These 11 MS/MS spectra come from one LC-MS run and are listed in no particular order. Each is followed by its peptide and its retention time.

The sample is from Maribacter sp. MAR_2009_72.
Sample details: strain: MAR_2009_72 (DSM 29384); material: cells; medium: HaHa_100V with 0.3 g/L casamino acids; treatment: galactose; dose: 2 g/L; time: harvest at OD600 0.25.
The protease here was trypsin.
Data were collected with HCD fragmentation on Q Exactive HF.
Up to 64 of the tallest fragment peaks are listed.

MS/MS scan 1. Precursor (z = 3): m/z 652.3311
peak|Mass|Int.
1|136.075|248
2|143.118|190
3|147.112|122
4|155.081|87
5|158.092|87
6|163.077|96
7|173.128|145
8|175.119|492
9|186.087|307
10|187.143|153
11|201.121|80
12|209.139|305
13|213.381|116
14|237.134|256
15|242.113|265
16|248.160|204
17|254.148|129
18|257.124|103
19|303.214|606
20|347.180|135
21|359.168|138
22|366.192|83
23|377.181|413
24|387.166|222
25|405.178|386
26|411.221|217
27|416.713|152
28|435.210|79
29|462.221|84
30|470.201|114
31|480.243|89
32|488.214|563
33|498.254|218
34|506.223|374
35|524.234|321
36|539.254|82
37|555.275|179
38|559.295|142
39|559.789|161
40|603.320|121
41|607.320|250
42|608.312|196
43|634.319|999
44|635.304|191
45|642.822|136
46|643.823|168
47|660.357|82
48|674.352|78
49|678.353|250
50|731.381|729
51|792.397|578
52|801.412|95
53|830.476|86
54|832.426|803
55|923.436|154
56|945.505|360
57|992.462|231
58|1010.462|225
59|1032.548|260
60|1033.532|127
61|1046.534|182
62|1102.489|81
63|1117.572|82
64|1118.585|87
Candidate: HVQLEANMSLTGANADKR (very high)
Peak assignments: 175.119 = y1 +R | 303.214 = y2 +K | 603.320 = y5 +NAD | 674.352 = y6 +A | 731.381 = y7 +G | 366.192 = y7^2 | 832.426 = y8 +T | 416.713 = y8^2 | 945.505 = y9 +L | 1032.548 = y10 +S | 237.134 = b2 +HV | 607.320 = b5 +QLE | 678.353 = b6 +A | 792.397 = b7 +N | 923.436 = b8 +M | 462.221 = b8^2 | 1010.462 = b9 +S | 158.092 = y1-NH3 | 347.180 = b3-H2O | 992.462 = b9-H2O | 209.139 = a2 | 173.128 = internal SL-CO | 186.087 = internal AN | 201.121 = internal SL | 257.124 = internal ANA
RT: 34.9 min

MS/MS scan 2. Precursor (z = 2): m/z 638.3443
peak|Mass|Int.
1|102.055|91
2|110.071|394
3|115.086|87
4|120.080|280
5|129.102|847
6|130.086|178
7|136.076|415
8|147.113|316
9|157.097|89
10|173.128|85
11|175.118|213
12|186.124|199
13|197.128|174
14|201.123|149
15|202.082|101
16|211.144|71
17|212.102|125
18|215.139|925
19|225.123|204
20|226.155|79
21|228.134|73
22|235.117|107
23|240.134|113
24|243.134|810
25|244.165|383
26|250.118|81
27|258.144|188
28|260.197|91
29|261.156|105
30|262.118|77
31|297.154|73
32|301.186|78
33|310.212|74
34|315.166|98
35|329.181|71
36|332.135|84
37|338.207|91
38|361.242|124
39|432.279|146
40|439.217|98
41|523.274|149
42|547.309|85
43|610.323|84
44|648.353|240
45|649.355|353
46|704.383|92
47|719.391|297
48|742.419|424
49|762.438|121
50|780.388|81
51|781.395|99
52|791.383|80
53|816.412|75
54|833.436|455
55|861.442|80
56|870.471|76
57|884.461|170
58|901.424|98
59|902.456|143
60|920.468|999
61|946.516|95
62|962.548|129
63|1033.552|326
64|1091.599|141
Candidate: ELISNATDATLK (very high)
Peak assignments: 147.113 = y1 +K | 260.197 = y2 +L | 361.242 = y3 +T | 432.279 = y4 +A | 547.309 = y5 +D | 648.353 = y6 +T | 719.391 = y7 +A | 833.436 = y8 +N | 920.468 = y9 +S | 1033.552 = y10 +I | 243.134 = b2 +EL | 129.102 = y1-H2O | 130.086 = y1-NH3 | 816.412 = y8-NH3 | 902.456 = y9-H2O | 225.123 = b2-H2O | 338.207 = b3-H2O | 610.323 = b6-H2O | 102.055 = a1 | 215.139 = a2 | 173.128 = internal IS-CO | 201.123 = internal IS | 202.082 = internal SN
Looks chimeric with: GKESLLPIYEK, charge 2, m/z 638.86; its peaks: 186.124 = b2 | 315.166 = b3 | 439.217 = y3 | 649.355 = y5 | 762.438 = y6 | 1091.599 = y9
RT: 40.9 min

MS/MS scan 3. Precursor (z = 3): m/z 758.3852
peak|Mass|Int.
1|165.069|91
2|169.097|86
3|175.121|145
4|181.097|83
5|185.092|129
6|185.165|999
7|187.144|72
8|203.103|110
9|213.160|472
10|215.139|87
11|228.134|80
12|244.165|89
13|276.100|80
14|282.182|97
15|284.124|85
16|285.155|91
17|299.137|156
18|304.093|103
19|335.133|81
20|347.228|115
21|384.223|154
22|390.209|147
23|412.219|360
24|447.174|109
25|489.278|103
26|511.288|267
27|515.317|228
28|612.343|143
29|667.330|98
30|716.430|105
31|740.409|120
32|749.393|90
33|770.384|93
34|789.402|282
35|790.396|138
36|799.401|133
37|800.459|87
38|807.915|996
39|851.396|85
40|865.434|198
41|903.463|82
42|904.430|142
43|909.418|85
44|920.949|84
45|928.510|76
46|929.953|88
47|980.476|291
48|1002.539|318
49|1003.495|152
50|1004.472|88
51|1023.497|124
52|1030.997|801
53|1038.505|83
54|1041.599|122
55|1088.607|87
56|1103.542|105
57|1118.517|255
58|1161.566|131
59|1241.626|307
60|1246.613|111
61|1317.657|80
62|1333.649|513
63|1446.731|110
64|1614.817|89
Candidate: VITTEDPAISKDVDNWVTNR (very high)
Peak assignments: 175.121 = y1 +R | 390.209 = y3 +TN | 489.278 = y4 +V | 789.402 = y6 +NW | 904.430 = y7 +D | 1003.495 = y8 +V | 1118.517 = y9 +D | 1246.613 = y10 +K | 1333.649 = y11 +S | 667.330 = y11^2 | 1446.731 = y12 +I | 1614.817 = y14 +PA | 807.915 = y14^2 | 865.434 = y15^2 +D | 929.953 = y16^2 +E | 980.476 = y17^2 +T | 1030.997 = y18^2 +T | 213.160 = b2 +VI | 799.401 = y14-NH3^2 | 920.949 = y16-H2O^2 | 185.165 = a2 | 169.097 = internal PA | 185.092 = internal TT-H2O | 187.144 = internal IT-CO | 203.103 = internal TT | 215.139 = internal IT | 282.182 = internal PAI | 284.124 = internal DPA | 447.174 = internal TTED
RT: 56.5 min

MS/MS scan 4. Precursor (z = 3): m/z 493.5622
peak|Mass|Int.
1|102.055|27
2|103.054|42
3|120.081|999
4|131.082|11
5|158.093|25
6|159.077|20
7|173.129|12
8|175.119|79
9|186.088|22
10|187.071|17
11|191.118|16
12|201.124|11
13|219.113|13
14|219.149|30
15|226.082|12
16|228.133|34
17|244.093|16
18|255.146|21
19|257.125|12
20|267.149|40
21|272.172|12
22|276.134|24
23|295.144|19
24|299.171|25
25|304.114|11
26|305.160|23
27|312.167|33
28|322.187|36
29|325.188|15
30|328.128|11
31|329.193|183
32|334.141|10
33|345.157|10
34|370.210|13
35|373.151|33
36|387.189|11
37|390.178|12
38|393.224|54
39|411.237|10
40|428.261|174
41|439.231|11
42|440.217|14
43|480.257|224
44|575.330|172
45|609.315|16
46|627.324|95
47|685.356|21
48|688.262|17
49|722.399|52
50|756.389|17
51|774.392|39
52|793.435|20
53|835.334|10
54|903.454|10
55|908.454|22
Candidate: ENFQGEFFSAFR (very high)
Peak assignments: 175.119 = y1 +R | 322.187 = y2 +F | 393.224 = y3 +A | 480.257 = y4 +S | 627.324 = y5 +F | 774.392 = y6 +F | 244.093 = b2 +EN | 158.093 = y1-NH3 | 305.160 = y2-NH3 | 609.315 = y5-H2O | 756.389 = y6-H2O | 226.082 = b2-H2O | 373.151 = b3-H2O | 688.262 = b6-NH3 | 102.055 = a1 | 131.082 = internal SA-CO | 159.077 = internal SA | 186.088 = internal QG | 187.071 = internal GE | 191.118 = internal AF-CO | 219.113 = internal AF | 267.149 = internal FF-CO | 276.134 = internal FQ | 295.144 = internal FF | 334.141 = internal GEF | 390.178 = internal NFQ | 120.081 = imm. F
Looks chimeric with: INAASLDAFFVGPR, charge 3, m/z 493.27; its peaks: 228.133 = b2 | 272.172 = y2 | 299.171 = b3 | 329.193 = y3 | 370.210 = b4 | 428.261 = y4 | 575.330 = y5 | 685.356 = b7 | 722.399 = y6 | 793.435 = y7 | 903.454 = b9
RT: 70.0 min

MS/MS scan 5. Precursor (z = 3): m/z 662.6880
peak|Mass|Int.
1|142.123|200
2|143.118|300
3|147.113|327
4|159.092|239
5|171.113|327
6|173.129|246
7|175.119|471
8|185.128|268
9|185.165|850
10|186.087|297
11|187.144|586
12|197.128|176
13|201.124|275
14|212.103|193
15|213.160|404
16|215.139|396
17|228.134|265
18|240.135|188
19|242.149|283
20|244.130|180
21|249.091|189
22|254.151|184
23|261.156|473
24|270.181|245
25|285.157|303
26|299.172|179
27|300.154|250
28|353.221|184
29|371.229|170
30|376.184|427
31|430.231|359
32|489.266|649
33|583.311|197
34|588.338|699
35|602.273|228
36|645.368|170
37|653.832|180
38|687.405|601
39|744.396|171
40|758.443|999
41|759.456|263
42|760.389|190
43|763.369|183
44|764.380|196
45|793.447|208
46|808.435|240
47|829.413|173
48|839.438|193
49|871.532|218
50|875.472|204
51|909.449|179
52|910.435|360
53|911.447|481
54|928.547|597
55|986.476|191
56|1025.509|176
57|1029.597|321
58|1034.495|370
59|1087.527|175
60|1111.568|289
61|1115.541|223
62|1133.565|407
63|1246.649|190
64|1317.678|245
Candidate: LTSDANINQTGIAVVLDNK (very high)
Peak assignments: 147.113 = y1 +K | 261.156 = y2 +N | 376.184 = y3 +D | 489.266 = y4 +L | 588.338 = y5 +V | 687.405 = y6 +V | 758.443 = y7 +A | 871.532 = y8 +I | 928.547 = y9 +G | 1029.597 = y10 +T | 215.139 = b2 +LT | 602.273 = b6 | 829.413 = b8 +IN | 1115.541 = b11 +QTG | 244.130 = y2-NH3 | 197.128 = b2-H2O | 187.144 = a2 | 242.149 = internal GIA | 270.181 = internal AVV | 299.172 = internal ANI
RT: 58.4 min

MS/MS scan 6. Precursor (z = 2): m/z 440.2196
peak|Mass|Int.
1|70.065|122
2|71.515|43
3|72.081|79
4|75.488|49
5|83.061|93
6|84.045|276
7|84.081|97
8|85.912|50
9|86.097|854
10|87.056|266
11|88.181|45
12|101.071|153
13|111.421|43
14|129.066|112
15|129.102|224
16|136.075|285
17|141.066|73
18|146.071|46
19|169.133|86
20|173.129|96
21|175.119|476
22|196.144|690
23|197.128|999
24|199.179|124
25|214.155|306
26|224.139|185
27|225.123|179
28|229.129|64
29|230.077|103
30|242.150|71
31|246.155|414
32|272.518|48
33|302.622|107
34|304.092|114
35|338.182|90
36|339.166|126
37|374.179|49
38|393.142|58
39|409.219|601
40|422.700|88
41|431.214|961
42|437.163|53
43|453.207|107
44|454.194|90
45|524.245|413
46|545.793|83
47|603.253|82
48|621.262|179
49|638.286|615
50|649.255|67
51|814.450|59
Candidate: QLNDYAR (very high)
Peak assignments: 175.119 = y1 +R | 246.155 = y2 +A | 409.219 = y3 +Y | 524.245 = y4 +D | 638.286 = y5 +N | 242.150 = b2 +QL | 229.129 = y2-NH3 | 621.262 = y5-NH3 | 224.139 = b2-H2O | 225.123 = b2-NH3 | 338.182 = b3-H2O | 339.166 = b3-NH3 | 453.207 = b4-H2O | 454.194 = b4-NH3 | 101.071 = a1 | 214.155 = a2 | 431.214 = p-H2O^2 | 230.077 = internal ND | 393.142 = internal NDY | 84.045 = imm. Q-NH3 | 86.097 = imm. L/I | 87.056 = imm. N | 136.075 = imm. Y
RT: 22.3 min

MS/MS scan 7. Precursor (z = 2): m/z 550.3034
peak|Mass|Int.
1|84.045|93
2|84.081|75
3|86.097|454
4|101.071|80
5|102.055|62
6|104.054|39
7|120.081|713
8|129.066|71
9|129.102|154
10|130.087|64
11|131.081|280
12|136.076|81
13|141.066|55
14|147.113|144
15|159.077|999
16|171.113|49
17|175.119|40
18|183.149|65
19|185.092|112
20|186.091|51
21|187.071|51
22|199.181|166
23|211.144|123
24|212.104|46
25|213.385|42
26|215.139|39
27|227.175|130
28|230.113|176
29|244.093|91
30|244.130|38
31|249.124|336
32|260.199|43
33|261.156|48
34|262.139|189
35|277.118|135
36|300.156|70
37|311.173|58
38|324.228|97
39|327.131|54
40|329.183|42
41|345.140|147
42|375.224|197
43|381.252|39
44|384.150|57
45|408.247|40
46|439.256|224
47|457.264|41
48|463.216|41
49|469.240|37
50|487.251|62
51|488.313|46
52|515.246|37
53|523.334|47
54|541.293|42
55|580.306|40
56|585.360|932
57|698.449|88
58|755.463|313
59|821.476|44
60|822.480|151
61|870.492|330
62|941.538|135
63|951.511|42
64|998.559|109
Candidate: TGADGLPLLDK (very high)
Peak assignments: 147.113 = y1 +K | 262.139 = y2 +D | 375.224 = y3 +L | 488.313 = y4 +L | 585.360 = y5 +P | 698.449 = y6 +L | 755.463 = y7 +G | 870.492 = y8 +D | 941.538 = y9 +A | 998.559 = y10 +G | 159.077 = b2 +TG | 230.113 = b3 +A | 345.140 = b4 +D | 515.246 = b6 +GL | 129.102 = y1-H2O | 130.087 = y1-NH3 | 244.130 = y2-H2O | 141.066 = b2-H2O | 212.104 = b3-H2O | 327.131 = b4-H2O | 384.150 = b5-H2O | 131.081 = a2 | 487.251 = a6 | 541.293 = p-H2O^2 | 101.071 = internal GA-CO | 129.066 = internal GA | 171.113 = internal GL | 183.149 = internal LP-CO | 187.071 = internal AD | 199.181 = internal LL-CO | 211.144 = internal LP | 227.175 = internal LL | 244.093 = internal GAD | 324.228 = internal LPL | 381.252 = internal GLPL | 439.256 = internal PLLD | 84.081 = imm. K-NH3 | 86.097 = imm. L/I
RT: 52.0 min

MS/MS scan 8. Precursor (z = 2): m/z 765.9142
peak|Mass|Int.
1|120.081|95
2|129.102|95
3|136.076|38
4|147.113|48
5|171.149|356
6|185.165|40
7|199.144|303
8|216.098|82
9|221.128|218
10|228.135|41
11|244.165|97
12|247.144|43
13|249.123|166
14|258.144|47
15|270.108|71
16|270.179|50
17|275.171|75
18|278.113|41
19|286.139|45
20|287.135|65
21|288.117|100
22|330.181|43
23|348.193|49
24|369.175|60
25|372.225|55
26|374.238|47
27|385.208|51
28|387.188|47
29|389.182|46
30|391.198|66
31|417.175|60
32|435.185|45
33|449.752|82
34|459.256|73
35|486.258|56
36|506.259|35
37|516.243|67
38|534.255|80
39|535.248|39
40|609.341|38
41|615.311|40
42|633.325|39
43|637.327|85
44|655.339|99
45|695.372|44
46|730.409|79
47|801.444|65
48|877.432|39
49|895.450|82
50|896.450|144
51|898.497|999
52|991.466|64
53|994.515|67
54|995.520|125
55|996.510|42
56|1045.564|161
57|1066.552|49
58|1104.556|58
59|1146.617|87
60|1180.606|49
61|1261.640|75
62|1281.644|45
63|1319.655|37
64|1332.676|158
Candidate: VVADTFPAGTLSGAPK (very high)
Peak assignments: 147.113 = y1 +K | 244.165 = y2 +P | 372.225 = y4 +GA | 459.256 = y5 +S | 730.409 = y8 +GTL | 801.444 = y9 +A | 898.497 = y10 +P | 449.752 = y10^2 | 1045.564 = y11 +F | 1146.617 = y12 +T | 1261.640 = y13 +D | 1332.676 = y14 +A | 199.144 = b2 +VV | 270.179 = b3 +A | 385.208 = b4 +D | 486.258 = b5 +T | 633.325 = b6 +F | 129.102 = y1-H2O | 615.311 = b6-H2O | 171.149 = a2 | 216.098 = internal SGA | 221.128 = internal TF-CO | 249.123 = internal TF | 258.144 = internal LSG | 270.108 = internal ADT-H2O | 286.139 = internal VAD | 288.117 = internal ADT | 387.188 = internal VADT | 435.185 = internal ADTF | 120.081 = imm. F
RT: 46.4 min

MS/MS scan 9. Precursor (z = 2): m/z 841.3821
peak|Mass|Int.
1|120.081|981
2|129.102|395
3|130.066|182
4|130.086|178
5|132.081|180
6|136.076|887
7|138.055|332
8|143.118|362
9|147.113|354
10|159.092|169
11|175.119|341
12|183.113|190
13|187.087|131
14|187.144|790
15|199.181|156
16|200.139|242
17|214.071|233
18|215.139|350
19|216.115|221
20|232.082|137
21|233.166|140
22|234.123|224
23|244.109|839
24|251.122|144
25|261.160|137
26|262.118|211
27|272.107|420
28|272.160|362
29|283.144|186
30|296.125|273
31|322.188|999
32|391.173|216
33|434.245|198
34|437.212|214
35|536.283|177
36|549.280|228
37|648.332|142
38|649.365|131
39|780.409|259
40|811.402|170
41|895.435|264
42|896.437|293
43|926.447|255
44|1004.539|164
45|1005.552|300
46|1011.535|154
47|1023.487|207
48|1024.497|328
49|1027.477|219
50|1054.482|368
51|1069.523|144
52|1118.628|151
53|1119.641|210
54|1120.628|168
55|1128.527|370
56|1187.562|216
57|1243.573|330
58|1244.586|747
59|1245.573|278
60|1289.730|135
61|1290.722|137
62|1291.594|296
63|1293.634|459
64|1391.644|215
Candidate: GWFYTTDYVDMGVK (very high)
Peak assignments: 147.113 = y1 +K | 434.245 = y4 +MGV | 648.332 = y6 +VD | 811.402 = y7 +Y | 1027.477 = y9 +TD | 1128.527 = y10 +T | 1291.594 = y11 +Y | 244.109 = b2 +GW | 391.173 = b3 +F | 129.102 = y1-H2O | 130.086 = y1-NH3 | 216.115 = a2 | 120.081 = imm. F | 136.076 = imm. Y | 159.092 = imm. W
RT: 74.2 min

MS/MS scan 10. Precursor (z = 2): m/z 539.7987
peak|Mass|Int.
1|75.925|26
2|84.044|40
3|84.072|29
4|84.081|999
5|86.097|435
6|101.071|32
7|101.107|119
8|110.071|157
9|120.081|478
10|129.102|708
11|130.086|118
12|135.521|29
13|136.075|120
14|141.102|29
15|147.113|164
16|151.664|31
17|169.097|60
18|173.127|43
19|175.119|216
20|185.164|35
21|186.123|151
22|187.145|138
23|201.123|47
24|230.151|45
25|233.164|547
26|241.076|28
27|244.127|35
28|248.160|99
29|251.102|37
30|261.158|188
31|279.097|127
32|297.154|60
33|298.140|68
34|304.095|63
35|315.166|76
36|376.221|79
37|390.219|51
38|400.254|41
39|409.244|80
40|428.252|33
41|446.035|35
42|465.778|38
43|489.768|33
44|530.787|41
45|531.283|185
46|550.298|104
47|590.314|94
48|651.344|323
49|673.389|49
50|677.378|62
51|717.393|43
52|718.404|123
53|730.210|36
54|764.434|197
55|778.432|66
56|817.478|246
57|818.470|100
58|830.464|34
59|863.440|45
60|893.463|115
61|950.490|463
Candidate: KGEITFVER (high)
Peak assignments: 175.119 = y1 +R | 550.298 = y4 +FVE | 651.344 = y5 +T | 764.434 = y6 +I | 893.463 = y7 +E | 950.490 = y8 +G | 186.123 = b2 +KG | 315.166 = b3 +E | 428.252 = b4 +I | 169.097 = b2-NH3 | 297.154 = b3-H2O | 298.140 = b3-NH3 | 101.107 = a1 | 400.254 = a4 | 530.787 = p-H2O^2 | 531.283 = p-NH3^2 | 84.044 = imm. E-H2O | 84.081 = imm. K-NH3 | 86.097 = imm. L/I | 120.081 = imm. F
RT: 29.4 min

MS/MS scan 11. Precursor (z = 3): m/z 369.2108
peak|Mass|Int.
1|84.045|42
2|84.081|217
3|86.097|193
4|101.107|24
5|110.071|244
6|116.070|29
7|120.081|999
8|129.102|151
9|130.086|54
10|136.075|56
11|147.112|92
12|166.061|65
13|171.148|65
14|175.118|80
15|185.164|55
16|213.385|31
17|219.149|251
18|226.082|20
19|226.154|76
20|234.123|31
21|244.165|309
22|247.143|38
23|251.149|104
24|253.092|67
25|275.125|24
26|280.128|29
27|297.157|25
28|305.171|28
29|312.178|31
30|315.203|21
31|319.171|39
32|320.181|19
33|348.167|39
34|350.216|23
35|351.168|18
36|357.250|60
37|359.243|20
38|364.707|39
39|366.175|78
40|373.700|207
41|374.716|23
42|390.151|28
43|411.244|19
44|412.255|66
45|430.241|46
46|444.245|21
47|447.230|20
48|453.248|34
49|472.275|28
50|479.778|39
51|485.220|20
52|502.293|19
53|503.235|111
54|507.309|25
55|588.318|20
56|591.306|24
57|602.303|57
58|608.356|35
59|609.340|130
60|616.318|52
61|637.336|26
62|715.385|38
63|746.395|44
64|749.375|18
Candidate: FVIHHDIPK (very high)
Peak assignments: 147.112 = y1 +K | 244.165 = y2 +P | 357.250 = y3 +I | 472.275 = y4 +D | 609.340 = y5 +H | 305.171 = y5^2 | 746.395 = y6 +H | 373.700 = y6^2 | 430.241 = y7^2 +I | 479.778 = y8^2 +V | 247.143 = b2 +FV | 749.375 = b6 | 129.102 = y1-H2O | 130.086 = y1-NH3 | 226.154 = y2-H2O | 219.149 = a2 | 251.149 = internal IH | 253.092 = internal HD | 275.125 = internal HH | 350.216 = internal VIH | 366.175 = internal HDI | 390.151 = internal HHD | 503.235 = internal IHHD | 84.081 = imm. K-NH3 | 86.097 = imm. L/I | 101.107 = imm. K | 110.071 = imm. H | 120.081 = imm. F
RT: 24.6 min